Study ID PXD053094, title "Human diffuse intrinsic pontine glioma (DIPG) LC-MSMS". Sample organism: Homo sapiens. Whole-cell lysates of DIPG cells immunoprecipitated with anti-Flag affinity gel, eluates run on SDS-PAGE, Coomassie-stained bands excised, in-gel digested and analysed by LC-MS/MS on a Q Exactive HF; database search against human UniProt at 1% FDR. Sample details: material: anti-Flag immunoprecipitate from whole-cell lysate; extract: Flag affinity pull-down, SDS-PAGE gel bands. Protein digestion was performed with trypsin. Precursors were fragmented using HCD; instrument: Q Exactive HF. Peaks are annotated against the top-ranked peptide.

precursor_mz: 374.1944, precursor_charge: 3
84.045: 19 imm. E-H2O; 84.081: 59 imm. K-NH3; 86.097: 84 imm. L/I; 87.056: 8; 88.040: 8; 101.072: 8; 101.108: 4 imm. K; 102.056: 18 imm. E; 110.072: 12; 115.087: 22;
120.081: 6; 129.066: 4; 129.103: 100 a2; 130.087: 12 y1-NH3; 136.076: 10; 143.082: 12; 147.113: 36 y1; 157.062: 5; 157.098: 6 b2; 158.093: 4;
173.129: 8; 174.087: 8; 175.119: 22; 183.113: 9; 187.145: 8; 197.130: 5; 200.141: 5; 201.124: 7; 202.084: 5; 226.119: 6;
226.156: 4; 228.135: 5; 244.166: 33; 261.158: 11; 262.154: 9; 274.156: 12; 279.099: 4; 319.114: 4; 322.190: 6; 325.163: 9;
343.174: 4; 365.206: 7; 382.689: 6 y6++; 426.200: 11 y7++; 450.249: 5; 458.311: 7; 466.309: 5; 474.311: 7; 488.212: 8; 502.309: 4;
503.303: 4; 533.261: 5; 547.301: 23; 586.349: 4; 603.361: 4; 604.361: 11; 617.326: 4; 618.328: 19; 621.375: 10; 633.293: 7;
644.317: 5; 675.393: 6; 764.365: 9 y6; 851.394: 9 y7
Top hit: GVLSGEEC(pam)KK, probability 35%
Precursor neutral mass: 1119.561 Da